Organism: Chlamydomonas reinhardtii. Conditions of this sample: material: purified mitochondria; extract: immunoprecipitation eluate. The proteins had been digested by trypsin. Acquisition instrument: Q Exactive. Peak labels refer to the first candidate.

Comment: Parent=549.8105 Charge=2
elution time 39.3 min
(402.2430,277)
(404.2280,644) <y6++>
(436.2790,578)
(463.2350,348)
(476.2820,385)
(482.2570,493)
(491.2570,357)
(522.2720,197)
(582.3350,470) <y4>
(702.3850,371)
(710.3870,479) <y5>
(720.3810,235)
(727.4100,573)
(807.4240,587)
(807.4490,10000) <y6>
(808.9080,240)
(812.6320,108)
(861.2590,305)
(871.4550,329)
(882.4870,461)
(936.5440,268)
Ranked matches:
1. YKPQFFIR (confidence 90%)
Backbone bonds with an ion: 3 of 7
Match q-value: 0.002
From protein: Elongation factor Tu (CHLRE_06g259150v5, A0A2K3DML6)
Protein positions: 378-385
Precursor neutral mass: 1097.606 Da